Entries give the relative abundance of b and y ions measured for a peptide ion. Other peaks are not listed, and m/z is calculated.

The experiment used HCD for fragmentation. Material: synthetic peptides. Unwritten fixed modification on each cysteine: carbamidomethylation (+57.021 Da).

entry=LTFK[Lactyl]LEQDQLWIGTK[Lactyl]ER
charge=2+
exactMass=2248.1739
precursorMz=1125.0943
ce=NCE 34
#质荷比 相对强度 归属
175.119 3608 y1
215.139 1293 b2
304.162 742 y2
504.278 1185 y3
562.324 1716 b4
605.325 897 y4
662.347 10000 y5
675.408 592 b5
775.431 4604 y6
961.510 5190 y7
1074.594 2272 y8
1175.594 684 b9
1202.653 2761 y9
1317.680 3586 y10
1445.738 2482 y11
1574.781 4111 y12
1687.865 3293 y13
END

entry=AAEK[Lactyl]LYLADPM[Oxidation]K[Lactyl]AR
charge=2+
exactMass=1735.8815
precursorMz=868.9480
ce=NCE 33
#质荷比 相对强度 归属
143.081 1342 b2
175.119 1602 y1
246.156 498 y2
272.124 1355 b3
446.272 269 y3
472.240 4128 b4
585.324 1675 b5
593.308 145 y4
633.332 231 y10(2+)
690.360 10000 y5
748.388 747 b6
805.387 1704 y6
876.424 2783 y7
989.508 2369 y8
1047.536 144 b9
1152.572 2852 y9
1265.656 1305 y10
END

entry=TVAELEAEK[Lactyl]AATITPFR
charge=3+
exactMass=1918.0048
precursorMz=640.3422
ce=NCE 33
#质荷比 相对强度 归属
175.119 3054 y1
201.123 6533 b2
210.124 273 y3(2+)
272.160 2225 b3
322.187 392 y2
401.203 4226 b4
419.240 5464 y3
514.287 945 b5
520.288 9551 y4
522.266 493 b9(2+)
633.372 7246 y5
643.330 1394 b6
714.367 1769 b7
734.420 10000 y6
805.457 9873 y7
843.409 2368 b8
876.494 7656 y8
1043.526 677 b9
1076.610 1622 y9
1114.563 354 b10
1205.652 1139 y10
1276.690 887 y11
1405.732 308 y12
END

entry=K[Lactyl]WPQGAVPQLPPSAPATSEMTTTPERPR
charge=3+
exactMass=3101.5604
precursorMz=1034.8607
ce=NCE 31
#质荷比 相对强度 归属
175.119 1141 y1
214.640 140 y3(2+)
272.172 599 y2
279.161 48 y4(2+)
327.688 32 y5(2+)
387.203 3076 b2
420.224 35 b7(2+)
428.273 707 y3
428.735 92 y7(2+)
479.259 90 y8(2+)
484.255 1023 b3
637.848 123 b11(2+)
654.368 244 y5
669.336 266 b5
740.373 997 b6
755.416 86 y6
787.386 334 y14(2+)
822.904 170 y15(2+)
839.441 2388 b7
849.454 45 b16(2+)
856.464 24 y7
914.947 218 y17(2+)
936.494 73 b8
943.494 32 b18(2+)
963.473 3879 y18(2+)
1020.015 589 y19(2+)
1084.044 215 y20(2+)
1124.059 477 b21(2+)
1132.571 10000 y21(2+)
1174.583 34 b22(2+)
1177.636 329 b10
1182.105 651 y22(2+)
1217.623 409 y23(2+)
1246.134 2233 y24(2+)
1274.689 651 b11
1310.163 337 y25(2+)
1358.690 4216 y26(2+)
1451.729 98 y27(2+)
END

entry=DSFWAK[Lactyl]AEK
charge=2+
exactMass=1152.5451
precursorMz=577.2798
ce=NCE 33
#质荷比 相对强度 归属
147.113 1792 y1
203.066 1144 b2
276.155 905 y2
347.193 2323 y3
350.135 499 b3
402.716 320 y6(2+)
536.214 322 b4
547.309 3284 y4
607.251 245 b5
618.346 10000 y5
804.425 9062 y6
951.493 1898 y7
END

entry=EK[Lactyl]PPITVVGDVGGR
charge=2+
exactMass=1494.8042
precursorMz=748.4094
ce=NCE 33
#质荷比 相对强度 归属
175.119 1072 y1
232.140 180 y2
289.162 112 y3
330.166 1214 b2
388.230 1824 y4
427.219 272 b3
503.257 106 y5
535.304 684 y11(2+)
560.279 1065 y6
583.830 10000 y12(2+)
659.347 1362 y7
758.416 836 y8
859.463 2625 y9
972.547 671 y10
1069.600 2213 y11
1166.653 5571 y12
END

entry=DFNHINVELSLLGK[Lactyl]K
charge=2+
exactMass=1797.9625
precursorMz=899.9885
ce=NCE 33
#质荷比 相对强度 归属
147.113 2114 y1
263.103 877 b2
347.229 3992 y2
377.146 507 b3
404.250 9243 y3
485.225 118 b8(2+)
514.204 10000 b4
517.334 4746 y4
541.767 170 b9(2+)
627.289 4534 b5
630.419 1942 y5
711.919 1537 y12(2+)
717.451 2969 y6
741.331 2839 b6
768.941 572 y13(2+)
830.535 2253 y7
840.400 3154 b7
842.475 165 y14(2+)
959.577 3328 y8
969.442 2727 b8
1058.646 2041 y9
1082.526 1675 b9
1169.559 1586 b10
1172.688 8643 y10
1282.643 851 b11
1285.773 4019 y11
1395.727 971 b12
1422.832 598 y12
1452.748 1046 b13
1536.874 163 y13
END

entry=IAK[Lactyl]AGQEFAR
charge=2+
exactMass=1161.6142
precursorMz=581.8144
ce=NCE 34
#质荷比 相对强度 归属
175.119 2725 y1
185.128 771 b2
385.245 2191 b3
393.224 702 y3
489.754 1010 y8(2+)
522.267 868 y4
707.347 6982 y6
778.384 10000 y7
978.500 4185 y8
1049.537 2202 y9
END

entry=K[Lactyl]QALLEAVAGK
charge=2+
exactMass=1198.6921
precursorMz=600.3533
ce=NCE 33
#质荷比 相对强度 归属
147.113 10000 y1
204.134 2861 y2
275.171 4453 y3
329.182 5991 b2
374.240 2197 y4
400.219 4048 b3
445.277 1848 y5
513.303 922 b4
574.320 2556 y6
687.404 2871 y7
800.488 8057 y8
826.467 839 b7
871.525 9326 y9
999.583 2292 y10
END

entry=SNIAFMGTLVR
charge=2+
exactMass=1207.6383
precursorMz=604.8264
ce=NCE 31
#质荷比 相对强度 归属
175.119 6982 y1
202.082 10000 b2
273.174 95 y5(2+)
274.187 221 y2
315.166 3579 b3
338.694 295 y6(2+)
386.203 1329 b4
387.271 203 y3
488.319 598 y4
533.272 816 b5
545.341 3044 y5
664.312 121 b6
676.381 3584 y6
823.449 7251 y7
894.487 7163 y8
1007.571 865 y9
1121.614 106 y10
END

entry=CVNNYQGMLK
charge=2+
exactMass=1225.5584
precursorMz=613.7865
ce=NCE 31
#质荷比 相对强度 归属
147.113 10000 y1
260.106 4771 b2
260.197 1498 y2
370.194 60 y6(2+)
374.149 673 b3
391.237 831 y3
448.259 1525 y4
484.237 327 y8(2+)
488.192 369 b4
533.771 65 y9(2+)
576.317 1339 y5
651.255 184 b5
739.381 1344 y6
836.336 88 b7
853.424 1678 y7
1066.535 298 y9
1080.460 27 b9
END

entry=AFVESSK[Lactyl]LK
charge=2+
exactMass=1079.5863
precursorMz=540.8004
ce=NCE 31
#质荷比 相对强度 归属
147.113 5054 y1
219.113 10000 b2
260.197 1355 y2
274.176 169 y4(2+)
318.181 1092 b3
431.748 627 y7(2+)
447.224 1398 b4
460.313 967 y3
547.345 1302 y4
634.377 5415 y5
763.420 7461 y6
862.488 7632 y7
1009.556 38 y8
END

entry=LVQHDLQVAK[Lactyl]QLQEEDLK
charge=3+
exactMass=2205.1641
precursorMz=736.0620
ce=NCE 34
#质荷比 相对强度 归属
147.113 6099 y1
213.160 1379 b2
260.197 4570 y2
297.156 929 b5(2+)
317.158 1671 y5(2+)
341.218 1390 b3
375.224 1305 y3
417.727 1185 b7(2+)
478.277 931 b4
504.266 2117 y4
593.304 2646 b5
633.309 2346 y5
706.388 4028 b6
723.409 1608 b12(2+)
761.368 3708 y6
834.447 10000 b7
874.452 5996 y7
916.481 2842 b15(2+)
933.515 5137 b8
1002.510 3950 y8
1004.552 7173 b9
1202.626 2666 y9
1204.668 1489 b10
1273.663 1982 y10
END